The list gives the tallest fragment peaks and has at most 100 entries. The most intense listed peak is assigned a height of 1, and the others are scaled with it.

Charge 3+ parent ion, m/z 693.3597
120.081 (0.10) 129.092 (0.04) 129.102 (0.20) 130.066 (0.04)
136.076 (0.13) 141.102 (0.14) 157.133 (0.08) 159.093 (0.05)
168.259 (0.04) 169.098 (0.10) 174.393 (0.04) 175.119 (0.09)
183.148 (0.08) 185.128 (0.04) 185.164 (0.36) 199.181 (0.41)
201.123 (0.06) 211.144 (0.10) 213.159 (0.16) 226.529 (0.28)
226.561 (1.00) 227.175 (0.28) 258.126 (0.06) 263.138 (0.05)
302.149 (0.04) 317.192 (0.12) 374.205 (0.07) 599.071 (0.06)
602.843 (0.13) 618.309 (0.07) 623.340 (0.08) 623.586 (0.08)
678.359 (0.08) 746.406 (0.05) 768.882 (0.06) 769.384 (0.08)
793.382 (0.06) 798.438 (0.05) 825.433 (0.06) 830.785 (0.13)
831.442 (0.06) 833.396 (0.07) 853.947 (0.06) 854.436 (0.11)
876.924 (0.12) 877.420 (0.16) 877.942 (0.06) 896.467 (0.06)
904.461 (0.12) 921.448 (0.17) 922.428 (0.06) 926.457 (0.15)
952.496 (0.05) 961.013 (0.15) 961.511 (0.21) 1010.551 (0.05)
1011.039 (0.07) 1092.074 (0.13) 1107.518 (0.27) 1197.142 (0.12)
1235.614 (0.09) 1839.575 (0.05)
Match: IIVSEGPFKWQDFVDAAR
Chance of being right: 0.99
PTMs: none; Formula: C97H144N24O27; Calculated mass: 2077.0633 Da; Explained intensity: 33%; Bonds covered: 11 of 17; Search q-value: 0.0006; From protein: NAD-binding protein (FOMPIDRAFT_162620, S8F2T9); Protein positions: 268-285; Order not shown by the fragments: G6-F8, F13-D15
Ions assigned:
mz,ion
120.081,imm F
159.093,imm W
175.119,y1
199.181,a2
227.175,b2
302.149,internal GPF
317.192,y3
618.309,y10++
678.359,y6
768.882,y13++
769.384,y13++ iso1
793.382,y7
833.396,y14++
876.924,y15++
877.420,y15++ iso1
921.448,y8
926.457,y16++
1107.518,y9
1235.614,y10

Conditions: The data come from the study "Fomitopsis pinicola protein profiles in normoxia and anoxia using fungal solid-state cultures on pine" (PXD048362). Sample from Fomitopsis pinicola. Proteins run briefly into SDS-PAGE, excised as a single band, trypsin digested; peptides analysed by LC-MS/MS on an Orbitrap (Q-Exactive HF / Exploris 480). Peptides were generated by digestion with trypsin. Measured on Orbitrap Exploris 480.